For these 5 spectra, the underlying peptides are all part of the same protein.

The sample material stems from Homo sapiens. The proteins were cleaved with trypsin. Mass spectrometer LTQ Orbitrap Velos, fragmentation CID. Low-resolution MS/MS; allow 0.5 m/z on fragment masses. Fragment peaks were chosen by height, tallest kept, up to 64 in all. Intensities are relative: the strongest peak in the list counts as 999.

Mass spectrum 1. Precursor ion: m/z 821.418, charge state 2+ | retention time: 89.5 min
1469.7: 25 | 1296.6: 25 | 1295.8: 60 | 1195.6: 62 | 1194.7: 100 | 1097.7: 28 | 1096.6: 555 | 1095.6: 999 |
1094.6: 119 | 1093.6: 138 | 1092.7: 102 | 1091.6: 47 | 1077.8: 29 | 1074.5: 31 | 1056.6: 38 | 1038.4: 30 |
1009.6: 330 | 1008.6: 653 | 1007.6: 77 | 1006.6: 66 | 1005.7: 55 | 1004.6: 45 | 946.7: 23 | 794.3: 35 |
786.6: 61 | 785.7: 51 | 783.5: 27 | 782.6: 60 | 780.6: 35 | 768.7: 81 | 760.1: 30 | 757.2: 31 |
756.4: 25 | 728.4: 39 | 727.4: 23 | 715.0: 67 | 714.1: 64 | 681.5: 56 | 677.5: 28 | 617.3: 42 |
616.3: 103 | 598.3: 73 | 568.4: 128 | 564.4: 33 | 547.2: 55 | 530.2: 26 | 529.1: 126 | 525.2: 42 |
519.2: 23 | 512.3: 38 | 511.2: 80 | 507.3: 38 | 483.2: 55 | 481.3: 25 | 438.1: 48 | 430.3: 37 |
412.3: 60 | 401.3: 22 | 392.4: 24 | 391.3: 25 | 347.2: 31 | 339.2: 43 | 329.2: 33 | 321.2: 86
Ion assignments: 481.3 (y4), 568.4 (y5), 681.5 (y6), 782.6 (y7), 1008.6 (y9), 1095.6 (y10), 1194.7 (y11), 1295.8 (y12), 728.4 (y13 2+), 347.2 (b3), 547.2 (b5), 1074.5 (b10), 329.2 (b3-H2O), 430.3 (b4-H2O), 529.1 (b5-H2O), 616.3 (b6-H2O), 1056.6 (b10-H2O), 1469.7 (b14-H2O), 519.2 (a5), 617.3 (b6-H2O 13C), 783.5 (y7 13C), 1009.6 (y9 13C), 1096.6 (y10 13C), 1195.6 (y11 13C), 1296.6 (y12 13C)
Peptide: EGC[+57.0215]TVSPETISLNVK[+8.0142] (0.99)

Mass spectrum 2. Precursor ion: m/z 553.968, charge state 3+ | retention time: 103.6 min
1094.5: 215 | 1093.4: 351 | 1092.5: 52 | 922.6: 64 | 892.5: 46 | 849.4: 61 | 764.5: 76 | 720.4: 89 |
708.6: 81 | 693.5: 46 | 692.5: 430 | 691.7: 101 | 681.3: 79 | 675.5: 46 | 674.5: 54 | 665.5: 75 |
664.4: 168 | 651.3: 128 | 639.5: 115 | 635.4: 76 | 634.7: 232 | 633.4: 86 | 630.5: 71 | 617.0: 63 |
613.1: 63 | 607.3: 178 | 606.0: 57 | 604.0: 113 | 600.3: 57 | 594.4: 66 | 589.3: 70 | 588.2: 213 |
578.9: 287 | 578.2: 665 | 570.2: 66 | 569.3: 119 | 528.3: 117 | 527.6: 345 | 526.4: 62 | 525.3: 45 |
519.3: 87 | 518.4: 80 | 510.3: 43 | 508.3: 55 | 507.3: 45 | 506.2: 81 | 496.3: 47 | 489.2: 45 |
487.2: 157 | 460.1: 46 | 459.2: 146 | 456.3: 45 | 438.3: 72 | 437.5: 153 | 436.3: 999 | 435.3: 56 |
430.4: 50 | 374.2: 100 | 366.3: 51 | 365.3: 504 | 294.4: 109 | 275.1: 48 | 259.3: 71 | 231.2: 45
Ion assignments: 294.4 (y2), 365.3 (y3), 436.3 (y4), 664.4 (y6), 922.6 (y8), 527.6 (y9 2+), 578.2 (y10 2+), 634.7 (y11 2+), 692.5 (y12 2+), 613.1 (b10 2+), 569.3 (y10-H2O 2+), 259.3 (b2-H2O), 374.2 (b3-H2O), 487.2 (b4-H2O), 588.2 (b5-H2O), 720.4 (b6-H2O), 604.0 (b10-H2O 2+), 639.5 (b11-H2O 2+), 366.3 (y3 13C), 437.5 (y4 13C), 589.3 (b5-H2O 13C), 665.5 (y6 13C)
Peptide: EFDLTK[+4.0251]EEDLAALR[+6.0201] (0.99)

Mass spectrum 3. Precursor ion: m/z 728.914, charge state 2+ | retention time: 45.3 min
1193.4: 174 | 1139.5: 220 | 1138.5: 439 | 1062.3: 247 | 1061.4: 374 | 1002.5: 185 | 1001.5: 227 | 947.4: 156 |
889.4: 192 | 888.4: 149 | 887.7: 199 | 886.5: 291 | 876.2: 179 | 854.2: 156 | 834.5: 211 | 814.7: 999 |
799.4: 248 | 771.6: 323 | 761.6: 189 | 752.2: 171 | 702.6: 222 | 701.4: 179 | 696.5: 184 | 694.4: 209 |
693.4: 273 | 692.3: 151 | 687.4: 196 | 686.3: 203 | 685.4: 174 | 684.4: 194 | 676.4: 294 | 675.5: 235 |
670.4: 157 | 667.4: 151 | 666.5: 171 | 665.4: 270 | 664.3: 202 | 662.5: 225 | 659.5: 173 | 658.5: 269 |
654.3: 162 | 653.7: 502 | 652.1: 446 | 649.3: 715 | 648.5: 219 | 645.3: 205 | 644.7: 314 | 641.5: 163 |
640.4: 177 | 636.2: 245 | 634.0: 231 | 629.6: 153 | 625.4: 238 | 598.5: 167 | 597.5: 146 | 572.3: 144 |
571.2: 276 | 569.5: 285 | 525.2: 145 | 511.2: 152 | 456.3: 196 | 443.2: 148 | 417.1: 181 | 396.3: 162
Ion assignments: 396.3 (y3), 511.2 (y4), 658.5 (y5), 771.6 (y6), 886.5 (y7), 1001.5 (y8), 1138.5 (y9), 456.3 (b4), 571.2 (b5), 686.3 (b6), 799.4 (b7), 1061.4 (b9), 640.4 (y5-H2O), 887.7 (y7 13C), 1002.5 (y8 13C), 1062.3 (b9 13C), 1139.5 (y9 13C)
Peptide: GK[+4.0251]EHDDIFDK[+4.0251]LK[+4.0251] (0.99)

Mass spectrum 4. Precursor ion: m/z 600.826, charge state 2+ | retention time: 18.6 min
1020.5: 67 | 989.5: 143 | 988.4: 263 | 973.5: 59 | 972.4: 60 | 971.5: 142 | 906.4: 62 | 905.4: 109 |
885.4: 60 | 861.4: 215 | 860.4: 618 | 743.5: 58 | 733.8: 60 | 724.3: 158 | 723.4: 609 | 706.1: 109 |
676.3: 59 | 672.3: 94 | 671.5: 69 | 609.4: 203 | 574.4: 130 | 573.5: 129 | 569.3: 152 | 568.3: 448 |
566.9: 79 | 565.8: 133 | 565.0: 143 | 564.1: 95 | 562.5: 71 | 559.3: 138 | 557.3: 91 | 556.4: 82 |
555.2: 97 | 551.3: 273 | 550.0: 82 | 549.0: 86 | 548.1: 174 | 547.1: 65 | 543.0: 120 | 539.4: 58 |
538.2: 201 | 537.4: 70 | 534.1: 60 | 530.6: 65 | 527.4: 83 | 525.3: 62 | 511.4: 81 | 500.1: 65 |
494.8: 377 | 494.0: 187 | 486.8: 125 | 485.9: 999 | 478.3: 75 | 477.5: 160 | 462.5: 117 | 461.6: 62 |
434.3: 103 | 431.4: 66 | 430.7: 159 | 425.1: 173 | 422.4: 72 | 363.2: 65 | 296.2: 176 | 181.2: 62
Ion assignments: 181.2 (y1), 296.2 (y2), 425.1 (y3), 538.2 (y4), 609.4 (y5), 723.4 (y6), 860.4 (y7), 430.7 (y7 2+), 988.4 (y8), 494.8 (y8 2+), 551.3 (y9 2+), 478.3 (b4), 905.4 (b8), 1020.5 (b9), 971.5 (y8-NH3), 485.9 (y8-H2O 2+), 574.4 (b5-H2O), 539.4 (y4 13C), 724.3 (y6 13C), 861.4 (y7 13C), 906.4 (b8 13C), 972.4 (y8-NH3 13C), 989.5 (y8 13C)
Peptide: VIQHNALEDR[+6.0201] (0.99)

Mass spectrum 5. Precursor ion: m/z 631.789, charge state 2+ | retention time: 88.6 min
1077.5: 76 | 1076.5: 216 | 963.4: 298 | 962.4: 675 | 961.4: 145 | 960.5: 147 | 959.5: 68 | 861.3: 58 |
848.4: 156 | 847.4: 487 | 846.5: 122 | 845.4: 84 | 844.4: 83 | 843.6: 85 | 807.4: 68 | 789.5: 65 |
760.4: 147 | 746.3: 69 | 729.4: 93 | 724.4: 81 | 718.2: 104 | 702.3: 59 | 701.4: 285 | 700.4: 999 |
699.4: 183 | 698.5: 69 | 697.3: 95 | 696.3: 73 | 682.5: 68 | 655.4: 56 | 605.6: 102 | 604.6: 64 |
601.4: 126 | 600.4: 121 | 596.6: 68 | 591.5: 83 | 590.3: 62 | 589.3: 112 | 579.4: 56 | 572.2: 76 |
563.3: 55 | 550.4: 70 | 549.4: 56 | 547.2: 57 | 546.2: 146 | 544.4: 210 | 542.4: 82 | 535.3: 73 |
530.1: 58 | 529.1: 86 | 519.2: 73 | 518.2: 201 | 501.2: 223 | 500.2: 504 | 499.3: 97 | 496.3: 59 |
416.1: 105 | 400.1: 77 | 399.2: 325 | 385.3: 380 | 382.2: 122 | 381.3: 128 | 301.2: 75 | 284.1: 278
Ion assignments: 385.3 (y3), 500.2 (y4), 700.4 (y6), 847.4 (y7), 962.4 (y8), 1076.5 (y9), 301.2 (b2), 416.1 (b3), 563.3 (b4), 682.5 (y6-H2O), 284.1 (b2-NH3), 399.2 (b3-NH3), 546.2 (b4-NH3), 746.3 (b6-NH3), 861.3 (b7-NH3), 535.3 (a4), 400.1 (b3-NH3 13C), 501.2 (y4 13C), 547.2 (b4-NH3 13C), 701.4 (y6 13C), 848.4 (y7 13C), 963.4 (y8 13C), 1077.5 (y9 13C)
Peptide: WNDFAEDSLR[+10.0083] (0.99)

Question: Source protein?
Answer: Dynamin-like GTPase OPA1, mitochondrial (OPA1, O60313).

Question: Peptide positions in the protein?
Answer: EFDLTKEEDLAALR (347-360), EGCTVSPETISLNVK (373-387), GKEHDDIFDKLK (690-701), WNDFAEDSLR (714-723), VIQHNALEDR (724-733).

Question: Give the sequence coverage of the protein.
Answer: In residues: 61 of 960, or 6%.